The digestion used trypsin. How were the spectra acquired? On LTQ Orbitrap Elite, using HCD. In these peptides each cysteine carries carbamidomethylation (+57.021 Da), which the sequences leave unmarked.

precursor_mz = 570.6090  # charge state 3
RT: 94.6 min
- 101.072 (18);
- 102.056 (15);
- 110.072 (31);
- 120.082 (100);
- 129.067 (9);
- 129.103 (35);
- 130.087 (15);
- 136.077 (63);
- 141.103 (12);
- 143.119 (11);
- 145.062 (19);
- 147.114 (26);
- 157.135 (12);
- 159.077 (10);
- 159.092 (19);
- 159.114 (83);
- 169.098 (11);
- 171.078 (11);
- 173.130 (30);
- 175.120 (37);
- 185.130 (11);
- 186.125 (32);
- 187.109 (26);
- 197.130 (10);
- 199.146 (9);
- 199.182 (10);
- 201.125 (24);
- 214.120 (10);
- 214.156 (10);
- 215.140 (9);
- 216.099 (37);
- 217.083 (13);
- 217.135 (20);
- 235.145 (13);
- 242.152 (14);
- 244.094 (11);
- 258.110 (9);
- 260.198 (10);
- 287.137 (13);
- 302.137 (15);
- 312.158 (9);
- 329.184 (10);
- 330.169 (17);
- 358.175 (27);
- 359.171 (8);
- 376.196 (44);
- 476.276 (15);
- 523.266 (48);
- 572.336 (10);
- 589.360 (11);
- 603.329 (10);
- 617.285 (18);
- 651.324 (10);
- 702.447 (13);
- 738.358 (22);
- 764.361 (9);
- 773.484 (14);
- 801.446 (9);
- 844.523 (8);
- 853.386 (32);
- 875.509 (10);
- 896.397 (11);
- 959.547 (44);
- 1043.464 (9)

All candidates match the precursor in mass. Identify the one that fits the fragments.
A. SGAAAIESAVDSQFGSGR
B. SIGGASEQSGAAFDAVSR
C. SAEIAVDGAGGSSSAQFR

Answer: A

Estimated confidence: 99%
Fragment matches: {"120.08": "imm F", "523.27": "y5", "376.20": "y4", "175.12": "y1", "216.10": "b3", "853.39": "y8", "358.18": "b5", "738.36": "y7", "145.06": "b2", "101.07": "imm Q", "330.17": "int IES", "102.06": "imm E", "302.14": "int VDS", "287.14": "b4", "214.12": "int AAA", "651.32": "y6", "312.16": "int IES-H2O", "359.17": "y4-NH3"}